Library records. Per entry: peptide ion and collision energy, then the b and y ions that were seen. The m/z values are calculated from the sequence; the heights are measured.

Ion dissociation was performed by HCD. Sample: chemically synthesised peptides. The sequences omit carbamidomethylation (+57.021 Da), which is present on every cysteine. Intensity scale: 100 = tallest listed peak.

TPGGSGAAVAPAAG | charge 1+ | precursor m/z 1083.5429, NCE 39
147.076: 5 = y(2)
199.108: 29 = b(2)
218.114: 12 = y(3)
256.129: 24 = b(3)
313.151: 28 = b(4)
315.166: 83 = y(4)
386.203: 36 = y(5)
400.183: 19 = b(5)
457.204: 19 = b(6)
528.241: 75 = b(7)
599.278: 100 = b(8)
698.347: 20 = b(9)
769.384: 4 = b(10)

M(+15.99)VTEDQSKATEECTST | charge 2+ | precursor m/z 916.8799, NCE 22
247.111: 30 = b(2)
308.145: 11 = y(3)
348.159: 8 = b(3)
468.176: 59 = y(4)
597.218: 40 = y(5)
720.287: 24 = b(6)
726.261: 26 = y(6)
763.311: 47 = b(13)++
793.828: 11 = y(14)++
807.319: 24 = b(7)
813.835: 100 = b(14)++
827.309: 23 = y(7)
857.351: 78 = b(15)++
898.346: 25 = y(8)
935.414: 12 = b(8)
1006.451: 14 = b(9)
1107.499: 33 = b(10)
1113.473: 15 = y(10)
1236.541: 42 = b(11)
1356.558: 9 = y(12)
1365.584: 38 = b(12)
1525.615: 11 = b(13)

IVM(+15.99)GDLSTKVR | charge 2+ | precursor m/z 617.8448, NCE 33
175.119: 16 = y(1)
213.160: 48 = b(2)
274.187: 7 = y(2)
352.227: 3 = y(6)++
360.195: 18 = b(3)
402.282: 6 = y(3)
409.740: 2 = y(7)++
417.217: 1 = b(4)
438.251: 5 = y(8)++
503.330: 10 = y(4)
511.769: 100 = y(9)++
532.244: 6 = b(5)
561.303: 57 = y(10)++
590.362: 32 = y(5)
645.328: 1 = b(6)
703.446: 38 = y(6)
818.473: 13 = y(7)
833.407: 1 = b(8)
875.495: 91 = y(8)
1022.530: 62 = y(9)
1060.571: 1 = b(10)
1121.598: 5 = y(10)

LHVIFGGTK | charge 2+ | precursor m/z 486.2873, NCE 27
147.113: 5 = y(1)
248.160: 2 = y(2)
251.150: 86 = b(2)
305.182: 2 = y(3)
350.219: 26 = b(3)
362.203: 7 = y(4)
429.745: 98 = y(8)++
463.303: 3 = b(4)
509.272: 14 = y(5)
610.371: 1 = b(5)
622.356: 39 = y(6)
667.393: 1 = b(6)
721.424: 100 = y(7)
724.414: 1 = b(7)
825.462: 1 = b(8)
858.483: 3 = y(8)

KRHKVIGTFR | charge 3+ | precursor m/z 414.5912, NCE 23
175.119: 15 = y(1)
275.682: 43 = b(4)++
325.216: 100 = b(5)++
381.758: 70 = b(6)++
410.756: 17 = y(7)++
480.257: 89 = y(4)
550.357: 19 = b(4)
593.341: 99 = y(5)
692.409: 26 = y(6)

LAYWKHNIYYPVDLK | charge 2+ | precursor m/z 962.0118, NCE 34
147.113: 33 = y(1)
185.128: 18 = b(2)
260.197: 53 = y(2)
348.192: 40 = b(3)
375.224: 34 = y(3)
457.238: 4 = b(7)++
534.271: 14 = b(4)
571.345: 100 = y(5)
595.311: 4 = b(9)++
631.332: 8 = y(10)++
662.366: 4 = b(5)
695.380: 8 = y(11)++
734.408: 26 = y(6)
799.425: 3 = b(6)
832.417: 4 = b(13)++
897.472: 21 = y(7)
913.468: 19 = b(7)
1010.556: 11 = y(8)
1026.552: 17 = b(8)
1124.599: 24 = y(9)
1189.615: 19 = b(9)
1261.658: 28 = y(10)
1352.679: 23 = b(10)
1389.753: 9 = y(11)

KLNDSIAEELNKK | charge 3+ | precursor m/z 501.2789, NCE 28
147.113: 15 = y(1)
195.129: 1 = y(3)++
236.132: 1 = b(4)++
242.186: 6 = b(2)
251.671: 12 = y(4)++
275.208: 13 = y(2)
279.648: 14 = b(5)++
316.192: 21 = y(5)++
336.190: 6 = b(6)++
356.229: 7 = b(3)
371.708: 52 = b(7)++
380.714: 31 = y(6)++
389.251: 31 = y(3)
416.232: 100 = y(7)++
436.230: 5 = b(8)++
471.256: 21 = b(4)
472.774: 8 = y(8)++
502.335: 51 = y(4)
516.290: 17 = y(9)++
558.288: 89 = b(5)
573.804: 8 = y(10)++
630.825: 47 = y(11)++
631.377: 50 = y(5)
671.372: 69 = b(6)
678.362: 3 = b(12)++
687.367: 77 = y(12)++
742.409: 42 = b(7)
760.420: 65 = y(6)
831.457: 75 = y(7)
871.452: 13 = b(8)
944.541: 4 = y(8)
1000.495: 8 = b(9)
1031.573: 3 = y(9)
1113.579: 1 = b(10)
1146.600: 2 = y(10)
1227.622: 1 = b(11)

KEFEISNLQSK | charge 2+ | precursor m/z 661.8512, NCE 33
147.113: 20 = y(1)
234.145: 69 = y(2)
258.145: 26 = b(2)
362.203: 32 = y(3)
405.213: 16 = b(3)
475.287: 27 = y(4)
481.253: 3 = b(8)++
533.282: 1 = y(9)++
534.256: 16 = b(4)
589.330: 21 = y(5)
647.340: 23 = b(5)
676.362: 88 = y(6)
734.372: 7 = b(6)
789.446: 58 = y(7)
848.415: 25 = b(7)
918.489: 41 = y(8)
961.499: 22 = b(8)
1065.557: 100 = y(9)
1089.557: 11 = b(9)
1176.589: 13 = b(10)
1194.600: 50 = y(10)

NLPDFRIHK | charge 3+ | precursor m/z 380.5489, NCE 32
147.113: 60 = y(1)
228.134: 18 = b(2)
284.172: 16 = y(2)
325.187: 1 = b(3)
350.716: 71 = y(5)++
397.256: 5 = y(3)
408.230: 42 = y(6)++
440.214: 1 = b(4)
456.756: 100 = y(7)++
513.298: 2 = y(8)++
553.357: 7 = y(4)
700.425: 40 = y(5)
815.452: 43 = y(6)
912.505: 2 = y(7)